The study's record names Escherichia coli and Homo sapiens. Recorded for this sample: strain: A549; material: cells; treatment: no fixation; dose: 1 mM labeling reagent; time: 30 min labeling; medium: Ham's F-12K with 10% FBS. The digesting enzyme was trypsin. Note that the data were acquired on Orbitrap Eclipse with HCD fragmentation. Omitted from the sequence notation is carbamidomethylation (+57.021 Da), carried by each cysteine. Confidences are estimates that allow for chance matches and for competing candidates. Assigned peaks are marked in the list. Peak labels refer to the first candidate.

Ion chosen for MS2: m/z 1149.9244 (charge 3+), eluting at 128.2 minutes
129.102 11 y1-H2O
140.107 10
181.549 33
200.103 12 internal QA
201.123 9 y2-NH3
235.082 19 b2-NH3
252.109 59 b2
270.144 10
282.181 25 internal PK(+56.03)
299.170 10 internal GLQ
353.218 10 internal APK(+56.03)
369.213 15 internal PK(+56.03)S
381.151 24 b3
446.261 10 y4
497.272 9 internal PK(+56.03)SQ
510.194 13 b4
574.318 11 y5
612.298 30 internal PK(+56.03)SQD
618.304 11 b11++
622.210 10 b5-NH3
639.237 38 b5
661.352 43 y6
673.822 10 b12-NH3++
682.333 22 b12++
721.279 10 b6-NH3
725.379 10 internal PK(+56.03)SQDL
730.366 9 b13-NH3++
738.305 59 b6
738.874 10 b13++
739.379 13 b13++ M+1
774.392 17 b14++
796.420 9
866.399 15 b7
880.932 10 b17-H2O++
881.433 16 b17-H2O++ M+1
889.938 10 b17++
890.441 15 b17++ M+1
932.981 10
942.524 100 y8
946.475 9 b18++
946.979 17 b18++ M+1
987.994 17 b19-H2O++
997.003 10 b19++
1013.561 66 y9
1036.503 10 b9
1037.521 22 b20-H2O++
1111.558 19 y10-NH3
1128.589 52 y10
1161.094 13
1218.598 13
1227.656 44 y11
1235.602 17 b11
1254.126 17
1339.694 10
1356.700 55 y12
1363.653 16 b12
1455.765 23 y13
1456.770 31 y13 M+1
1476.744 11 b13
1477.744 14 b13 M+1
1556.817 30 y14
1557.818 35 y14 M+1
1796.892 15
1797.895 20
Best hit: NHEEEVKGLQAQIASSGLTVEVDAPK(+56.03)SQDLAK
Reliability: 0.90
Modifications: propionylation on K26
Elemental formula: C147H243N41O54
Precursor error: -0.4 ppm
Matched intensity: 88%
Bond coverage: 22 of 31
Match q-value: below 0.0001
Protein match: Keratin, type I cytoskeletal 18 (KRT18, P05783)
Residues: 216-247
Protein's organism: Homo sapiens
Neutral mass: 3446.751 Da
Order not shown by the fragments: N1-H2, G8-L9, Q10-A11, S15-G17, P25-K26, D29-K32